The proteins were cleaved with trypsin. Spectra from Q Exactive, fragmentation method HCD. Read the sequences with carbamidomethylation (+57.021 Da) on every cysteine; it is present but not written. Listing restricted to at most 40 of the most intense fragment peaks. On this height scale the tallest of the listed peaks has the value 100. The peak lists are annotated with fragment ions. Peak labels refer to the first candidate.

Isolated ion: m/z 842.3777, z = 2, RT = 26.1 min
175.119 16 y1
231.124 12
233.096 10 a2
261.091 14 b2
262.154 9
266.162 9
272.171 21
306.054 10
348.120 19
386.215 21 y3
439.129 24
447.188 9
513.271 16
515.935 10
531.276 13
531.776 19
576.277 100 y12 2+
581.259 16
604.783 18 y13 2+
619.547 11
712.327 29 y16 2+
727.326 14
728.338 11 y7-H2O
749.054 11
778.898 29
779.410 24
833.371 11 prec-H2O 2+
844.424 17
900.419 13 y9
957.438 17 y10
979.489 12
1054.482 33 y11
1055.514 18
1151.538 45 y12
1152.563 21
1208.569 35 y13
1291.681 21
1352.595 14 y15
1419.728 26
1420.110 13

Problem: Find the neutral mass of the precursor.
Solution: 1682.741 Da, where the mass equals 2 times (m/z − 1.00728).

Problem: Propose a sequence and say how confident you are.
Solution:
1) MEAGSGPPGGPGSESPNR (99%)

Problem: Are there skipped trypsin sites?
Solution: Missed cleavages: none.

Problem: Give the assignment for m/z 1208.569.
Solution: m/z 1208.569 is identified as y13, representing the last 13 residues (GPPGGPGSESPNR), charge 1+.

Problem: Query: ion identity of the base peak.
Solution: The ion observed at m/z 576.277 is y12 2+. It represents the last 12 residues (PPGGPGSESPNR), charge 2+.